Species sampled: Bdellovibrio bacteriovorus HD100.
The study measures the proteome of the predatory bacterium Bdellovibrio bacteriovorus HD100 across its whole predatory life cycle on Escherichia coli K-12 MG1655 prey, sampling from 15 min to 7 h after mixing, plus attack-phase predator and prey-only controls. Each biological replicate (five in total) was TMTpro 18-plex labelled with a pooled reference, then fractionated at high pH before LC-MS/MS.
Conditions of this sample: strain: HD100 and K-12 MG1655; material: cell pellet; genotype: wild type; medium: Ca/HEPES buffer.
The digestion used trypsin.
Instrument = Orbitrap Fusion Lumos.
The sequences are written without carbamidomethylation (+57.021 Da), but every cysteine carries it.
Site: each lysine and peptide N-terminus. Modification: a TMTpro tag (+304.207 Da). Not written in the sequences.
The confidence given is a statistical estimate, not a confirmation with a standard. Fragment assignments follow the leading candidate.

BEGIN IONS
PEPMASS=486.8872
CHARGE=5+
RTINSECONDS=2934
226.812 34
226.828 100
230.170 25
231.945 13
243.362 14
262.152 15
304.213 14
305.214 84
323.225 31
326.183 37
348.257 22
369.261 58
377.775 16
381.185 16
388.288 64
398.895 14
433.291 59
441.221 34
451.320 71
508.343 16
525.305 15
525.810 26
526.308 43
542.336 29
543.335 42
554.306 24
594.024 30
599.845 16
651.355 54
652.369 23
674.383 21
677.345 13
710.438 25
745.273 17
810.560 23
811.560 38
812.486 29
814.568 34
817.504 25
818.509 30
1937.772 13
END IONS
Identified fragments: {"305.214": "cleaved tag", "326.183": "y5++", "369.261": "b1++", "433.291": "b2++", "441.221": "y3", "542.336": "y6++", "543.335": "b4++", "554.306": "y4", "594.024": "b7+++", "599.845": "y7++", "651.355": "y5", "674.383": "b6++"}
Best match: KQYGFDKPLHER (confidence 99%)
Mods: only the fixed ones
Elemental formula: C93[13C]21H179N23[15N]6O28
Mass error: -0.2 ppm
Explained intensity: 37%
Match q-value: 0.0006
From protein: Peptide ABC transporter, permease protein (Bd0358, Q6MQU8)
Position in protein: 75-86
Measured neutral mass: 2429.400 Da
Residues whose order the peaks leave open: Y3-G4, H10-R12